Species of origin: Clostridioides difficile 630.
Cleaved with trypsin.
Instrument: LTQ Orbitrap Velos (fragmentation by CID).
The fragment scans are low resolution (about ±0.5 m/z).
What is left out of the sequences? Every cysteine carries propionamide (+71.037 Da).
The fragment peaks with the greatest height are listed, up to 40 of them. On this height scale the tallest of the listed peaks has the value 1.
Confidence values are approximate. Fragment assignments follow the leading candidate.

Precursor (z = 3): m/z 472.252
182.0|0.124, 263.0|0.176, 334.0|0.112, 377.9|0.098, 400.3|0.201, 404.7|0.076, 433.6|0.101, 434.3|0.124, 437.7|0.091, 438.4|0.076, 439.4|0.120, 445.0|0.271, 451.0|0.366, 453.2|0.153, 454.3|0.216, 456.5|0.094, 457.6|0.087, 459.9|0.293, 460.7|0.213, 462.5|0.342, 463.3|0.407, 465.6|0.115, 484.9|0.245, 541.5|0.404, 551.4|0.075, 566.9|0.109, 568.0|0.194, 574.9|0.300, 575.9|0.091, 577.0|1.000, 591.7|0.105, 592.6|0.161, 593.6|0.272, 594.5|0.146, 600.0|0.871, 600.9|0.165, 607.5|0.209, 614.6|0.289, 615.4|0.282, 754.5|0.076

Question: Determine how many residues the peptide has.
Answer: It has 12 residues.

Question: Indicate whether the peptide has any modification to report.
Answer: Yes, report oxidation on M2 and oxidation on M7.

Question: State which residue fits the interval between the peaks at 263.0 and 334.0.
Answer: The step is 71.0; alanine (A) has residue mass 71.0 and matches it.

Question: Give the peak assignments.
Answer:
y5: 607.5
y6 +M[+15.9949]: 754.5
y6++: 377.9
y8++ +TI: 484.9
y9++ +L: 541.5
y10++ +A: 577.0
b2 +DM[+15.9949]: 263.0
b3 +A: 334.0
b7++: 404.7
b8++ +P: 453.2
y7++ or y11+++: 434.3

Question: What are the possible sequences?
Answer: DM[+15.9949]ALTIM[+15.9949]PHLLK (prob. 99%)

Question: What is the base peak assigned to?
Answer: It is y10++ at m/z 577.0: the last 10 residues (ALTIMPHLLK), charge 2+.

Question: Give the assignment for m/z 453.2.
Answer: Ion b8++ is the peak at m/z 453.2: the first 8 residues (DMALTIMP), charge 2+.

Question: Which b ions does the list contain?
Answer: b2, b3, b7 and b8.

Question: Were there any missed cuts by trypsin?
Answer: The peptide contains none.